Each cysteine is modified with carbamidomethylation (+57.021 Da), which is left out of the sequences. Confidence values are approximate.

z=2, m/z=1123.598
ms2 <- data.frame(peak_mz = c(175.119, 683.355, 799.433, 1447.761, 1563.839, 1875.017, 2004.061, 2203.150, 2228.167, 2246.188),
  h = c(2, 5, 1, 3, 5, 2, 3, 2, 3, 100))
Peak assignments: 175.119 (y1 +R) | 683.355 (y5) | 1447.761 (y13) | 1875.017 (y17) | 2004.061 (y18 +E) | 799.433 (b7) | 1563.839 (b15) | 2246.188 (p)
Ranked matches:
1) LEEITGRPVPVGSLDITMYR	90%
Modified residues: none; Theoretical neutral mass: 2245.1777 Da; Matched intensity: 96%; Neutral mass: 2245.181 Da; Residues whose order the peaks leave open: L1-E2, I4-R7, P8-D15, I16-Y19

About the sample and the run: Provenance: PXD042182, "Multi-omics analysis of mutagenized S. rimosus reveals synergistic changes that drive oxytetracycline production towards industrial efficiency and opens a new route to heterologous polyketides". Sample species: Streptomyces rimosus subsp. rimosus. Conditions of this sample: material: cells. Digestion was done with trypsin. Data were collected on Q Exactive HF. Fragments with a clear isotope pattern were recalculated as singly charged ions.